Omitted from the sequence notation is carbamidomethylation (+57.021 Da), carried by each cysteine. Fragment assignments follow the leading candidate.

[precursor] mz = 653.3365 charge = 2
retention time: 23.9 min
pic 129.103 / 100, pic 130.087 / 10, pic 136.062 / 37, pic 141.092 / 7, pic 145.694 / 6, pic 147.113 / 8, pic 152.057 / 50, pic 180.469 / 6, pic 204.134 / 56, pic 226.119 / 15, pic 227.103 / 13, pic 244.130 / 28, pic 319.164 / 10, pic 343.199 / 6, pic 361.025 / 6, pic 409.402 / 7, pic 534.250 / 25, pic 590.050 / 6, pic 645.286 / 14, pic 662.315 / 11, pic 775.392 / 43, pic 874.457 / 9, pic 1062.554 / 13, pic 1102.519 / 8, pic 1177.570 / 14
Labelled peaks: 129.103 is y1-H2O, 130.087 is y1-NH3, 147.113 is y1, 204.134 is y2, 226.119 is b2-H2O, 227.103 is b2-NH3, 244.130 is b2, 319.164 is y3, 534.250 is y5, 645.286 is y6-NH3, 662.315 is y6, 775.392 is y7, 874.457 is y8, 1062.554 is y10, 1102.519 is b10, 1177.570 is y11
First choice: KDSTVLQNTDGK
Estimated probability: 99%
Formula: C53H92N16O22
Intensity explained: 74%
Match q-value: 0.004
Protein match: Lactotransferrin (Ltf, P08071)
Protein positions: 562-573
Taxon: Mus musculus
Precursor neutral mass: 1304.658 Da
Termini: one end was not made by the enzyme

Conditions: The analysed material came from Mus musculus. Experimental condition: material: CD11b+ myeloid bone marrow cells; genotype: Ptpn11 D61G heterozygous; time: 2 h; medium: serum-free medium; extract: TiO2-enriched phosphopeptides. Digestion protease: trypsin. Measurements were performed with Q Exactive as the instrument.